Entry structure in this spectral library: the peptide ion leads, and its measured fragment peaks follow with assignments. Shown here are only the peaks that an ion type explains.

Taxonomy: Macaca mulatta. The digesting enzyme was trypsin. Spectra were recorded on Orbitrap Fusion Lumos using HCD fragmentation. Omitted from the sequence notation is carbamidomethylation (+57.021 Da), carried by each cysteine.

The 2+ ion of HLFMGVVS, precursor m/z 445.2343
104.053|0.053 "M immonium"
106.050|0.516 "y1+"
110.071|0.372 "H immonium"
120.081|0.058 "F immonium"
187.107|0.074 "y2-H2O+"
205.118|0.383 "y2+"
223.156|0.242 "a2+"
251.150|0.565 "b2+"
380.209|0.194 "b3-H2O+"
398.219|0.236 "b3+"
501.264|0.106 "a4+"
529.257|0.115 "b4+"
586.282|0.875 "b5+"
657.356|0.586 "a6+"
685.350|1.000 "b6+"
Estimated probability: 0.99

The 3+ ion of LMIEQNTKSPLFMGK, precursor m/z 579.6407
147.113|0.093 "y1+"
186.125|0.078 "y2-H2O+"
204.135|0.241 "y2+"
215.139|0.058 "int IE-CO"
217.137|1.000 "a2+"
243.109|0.055 "int QN"
243.135|0.082 "int IE"
245.132|0.310 "b2+"
335.176|0.193 "y3+"
482.245|0.074 "y4+"
485.240|0.044 "int IEQN"
616.828|0.057 "y11-H2O++"
617.325|0.198 "y11-NH3++"
625.837|0.182 "y11++"
681.347|0.116 "y12-H2O++"
690.354|0.333 "y12++"
692.381|0.213 "y6+"
737.886|0.043 "y13-H2O++"
746.897|0.977 "y13++"
779.414|0.243 "y7+"
812.416|0.383 "y14++"
907.503|0.131 "y8+"
1008.555|0.073 "y9+"
1009.553|0.074 "y9+ isotope"
1122.598|0.117 "y10+"
1233.628|0.056 "y11-NH3+"
1250.662|0.061 "y11+"
1379.710|0.042 "y12+"
Estimated probability: 0.99

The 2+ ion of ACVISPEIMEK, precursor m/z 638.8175
129.102|0.162 "y1-H2O+"
130.087|0.029 "y1-NH3+"
133.043|0.058 "C(cam) immonium"
147.113|0.066 "y1+"
185.092|0.028 "int SP"
199.108|0.035 "int PE-CO"
204.080|0.198 "a2+"
227.103|0.059 "int PE"
232.075|1.000 "b2+"
232.111|0.091 "int CV-CO"
258.145|0.035 "y2-H2O+"
260.107|0.060 "int CV"
276.155|0.044 "y2+"
314.136|0.044 "int SPE"
331.144|0.473 "b3+"
340.187|0.083 "int PEI"
390.168|0.048 "y3-NH3+"
407.197|0.154 "y3+"
427.220|0.105 "int ISPE"
444.225|0.035 "b4+"
520.282|0.138 "y4+"
600.272|0.047 "int PEIME"
649.318|0.029 "y5+"
746.377|0.530 "y6+"
833.409|0.812 "y7+"
946.493|0.840 "y8+"
1045.560|0.607 "y9+"
Estimated probability: 0.99